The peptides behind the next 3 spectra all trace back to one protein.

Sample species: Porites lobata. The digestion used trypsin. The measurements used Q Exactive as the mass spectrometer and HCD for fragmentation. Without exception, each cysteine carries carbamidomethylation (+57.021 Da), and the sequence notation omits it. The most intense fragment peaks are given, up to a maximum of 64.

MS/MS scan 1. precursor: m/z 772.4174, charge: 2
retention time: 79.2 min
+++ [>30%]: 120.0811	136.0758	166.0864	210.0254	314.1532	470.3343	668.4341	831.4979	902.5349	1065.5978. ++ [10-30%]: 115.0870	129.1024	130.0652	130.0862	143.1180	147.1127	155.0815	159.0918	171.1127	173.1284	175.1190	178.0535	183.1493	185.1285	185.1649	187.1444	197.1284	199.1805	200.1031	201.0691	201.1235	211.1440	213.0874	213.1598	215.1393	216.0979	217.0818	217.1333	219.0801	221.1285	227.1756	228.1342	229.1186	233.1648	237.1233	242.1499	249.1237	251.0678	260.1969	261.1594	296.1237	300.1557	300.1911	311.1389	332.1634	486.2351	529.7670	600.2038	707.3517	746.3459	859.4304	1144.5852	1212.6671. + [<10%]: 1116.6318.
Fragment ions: imm. F (120.08) | y1-H2O (129.10) | y1-NH3 (130.09) | imm. Y (136.08) | y1 (147.11) | b2-H2O (201.07) | b2 (219.08) | y2 (260.20) | b3-H2O (314.15) | b3 (332.16) | y4 (470.33) | y6 (668.43) | y7 (831.50) | y8 (902.53) | y9 (1065.60) | y10 (1212.67)
ID: MSLFYAYPTPILK
Match confidence: 99%

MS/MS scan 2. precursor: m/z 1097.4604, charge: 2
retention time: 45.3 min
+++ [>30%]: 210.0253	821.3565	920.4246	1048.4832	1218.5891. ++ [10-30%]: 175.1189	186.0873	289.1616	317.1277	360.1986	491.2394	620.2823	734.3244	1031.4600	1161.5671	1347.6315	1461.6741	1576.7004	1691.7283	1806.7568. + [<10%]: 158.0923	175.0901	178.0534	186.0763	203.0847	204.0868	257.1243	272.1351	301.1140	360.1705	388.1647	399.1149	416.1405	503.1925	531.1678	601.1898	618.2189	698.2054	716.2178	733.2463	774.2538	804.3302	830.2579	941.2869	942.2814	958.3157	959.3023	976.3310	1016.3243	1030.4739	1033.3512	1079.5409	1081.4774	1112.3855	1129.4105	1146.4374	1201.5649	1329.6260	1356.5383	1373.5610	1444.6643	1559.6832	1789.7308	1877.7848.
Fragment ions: y1-NH3 (158.09) | a2 (175.09) | y1 (175.12) | int(AN) (186.09) | b2 (203.08) | int(ANA) (257.12) | y2-NH3 (272.14) | y2 (289.16) | int(NAD) (301.11) | b3 (317.13) | a4 (360.17) | y3 (360.20) | b4 (388.16) | int(NADD) (416.14) | y4 (491.24) | b5 (503.19) | b6-NH3 (601.19) | b6 (618.22) | y5 (620.28) | b7-NH3 (716.22) | b7 (733.25) | y6 (734.32) | y7-NH3 (804.33) | y7 (821.36) | b8-NH3 (830.26) | y8 (920.42) | b9-H2O (958.32) | b9-NH3 (959.30) | b9 (976.33) | b10-NH3 (1016.32) | y9-H2O (1030.47) | y9-NH3 (1031.46) | b10 (1033.35) | y9 (1048.48) | b11-NH3 (1129.41) | b11 (1146.44) | y10 (1161.57) | y11-NH3 (1201.56) | y11 (1218.59) | y12-H2O (1329.63) | y12 (1347.63) | b13-NH3 (1356.54) | b13 (1373.56) | y13 (1461.67) | y14-NH3 (1559.68) | y14 (1576.70) | y15 (1691.73) | y16-NH3 (1789.73) | y16 (1806.76) | y17 (1877.78)
ID: MANADDDNEGIQVSNEMANR
Match confidence: 99%

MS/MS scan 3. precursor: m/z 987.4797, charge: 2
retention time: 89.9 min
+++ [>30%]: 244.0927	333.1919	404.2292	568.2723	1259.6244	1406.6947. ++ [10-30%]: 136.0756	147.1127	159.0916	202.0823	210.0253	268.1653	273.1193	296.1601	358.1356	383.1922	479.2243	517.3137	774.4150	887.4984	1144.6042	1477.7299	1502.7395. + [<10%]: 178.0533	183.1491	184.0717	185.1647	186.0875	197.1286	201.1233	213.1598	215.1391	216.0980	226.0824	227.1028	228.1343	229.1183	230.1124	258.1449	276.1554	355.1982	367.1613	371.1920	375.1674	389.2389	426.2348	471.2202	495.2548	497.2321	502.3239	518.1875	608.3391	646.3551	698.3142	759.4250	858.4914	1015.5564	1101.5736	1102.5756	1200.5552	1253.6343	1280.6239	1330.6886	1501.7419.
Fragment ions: y1 (147.11) | imm. W (159.09) | int(SN-H2O) (184.07) | int(NA) (186.09) | int(IS) (201.12) | int(SN) (202.08) | a3 (268.17) | int(SNA) (273.12) | b3 (296.16) | y2 (333.19) | a4 (355.20) | int(EQL) (371.19) | b4 (383.19) | y3 (404.23) | b5-H2O (479.22) | b5 (497.23) | y4 (517.31) | b6 (568.27) | y5 (646.36) | b7-NH3 (698.31) | y6 (774.42) | y7 (887.50) | y8 (1015.56) | y9 (1144.60) | b11 (1200.56) | y10 (1259.62) | y11 (1406.69) | y12 (1477.73)
ID: [Gln->pyro-Glu]-QAISNAFDEQLQELAWK
Match confidence: 99%
Further peaks fit a co-eluting peptide: NENLGDDLNEVEQLLEK (2+), giving b2 (244.09) | y2 (276.16) | b3 (358.14) | y3 (389.24) | b4 (471.22) | y4 (502.32) | y6 (759.43) | y7 (858.49) | y9 (1101.57) | y13 (1501.74)

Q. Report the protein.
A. CYRIA/CYRIB Rac1 binding domain-containing protein (PLOB_00027705, A0ABN8NVF3).

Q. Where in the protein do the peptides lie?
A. QAISNAFDEQLQELAWK (68-84), MANADDDNEGIQVSNEMANR (171-190), MSLFYAYPTPILK (191-203).

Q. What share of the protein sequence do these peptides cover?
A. The sequence coverage is 50 of 328 residues, equal to 15%.